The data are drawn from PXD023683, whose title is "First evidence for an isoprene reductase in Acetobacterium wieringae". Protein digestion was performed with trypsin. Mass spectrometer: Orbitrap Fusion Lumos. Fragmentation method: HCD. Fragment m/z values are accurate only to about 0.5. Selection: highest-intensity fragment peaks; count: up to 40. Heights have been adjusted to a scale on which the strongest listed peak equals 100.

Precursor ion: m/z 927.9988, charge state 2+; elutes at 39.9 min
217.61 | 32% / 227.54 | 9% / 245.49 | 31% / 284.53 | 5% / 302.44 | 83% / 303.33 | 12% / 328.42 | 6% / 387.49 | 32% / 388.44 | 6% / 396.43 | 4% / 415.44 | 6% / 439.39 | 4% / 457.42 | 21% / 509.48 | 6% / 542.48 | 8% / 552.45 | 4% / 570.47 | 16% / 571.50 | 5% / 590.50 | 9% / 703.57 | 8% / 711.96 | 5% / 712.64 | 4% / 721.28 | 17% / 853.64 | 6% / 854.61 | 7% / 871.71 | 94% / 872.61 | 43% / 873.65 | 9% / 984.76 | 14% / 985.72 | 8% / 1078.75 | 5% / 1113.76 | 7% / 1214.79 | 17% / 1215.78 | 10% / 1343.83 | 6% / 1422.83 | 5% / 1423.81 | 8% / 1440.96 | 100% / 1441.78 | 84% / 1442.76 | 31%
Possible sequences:
1. MIGIPETEIPALNLSEK	confident, 99%
Modifications: none; Chemical formula: C82H139N19O27S; Error: +1.2 ppm; Cleavages seen: 10 of 16; Residues whose order the peaks leave open: M1-I2, P10-A11, N13-K17
Peak assignments: 590.50 y5, 703.57 y6 +L, 871.71 y8 +PA, 984.76 y9 +I, 1113.76 y10 +E, 1214.79 y11 +T, 1343.83 y12 +E, 1440.96 y13 +P, 721.28 y13++, 245.49 b2 +MI, 302.44 b3 +G, 415.44 b4 +I, 1422.83 y13-H2O, 1423.81 y13-NH3, 711.96 y13-H2O++, 284.53 b3-H2O, 387.49 a4, 872.61 y8 isotope, 985.72 y9 isotope, 1215.78 y11 isotope, 1441.78 y13 isotope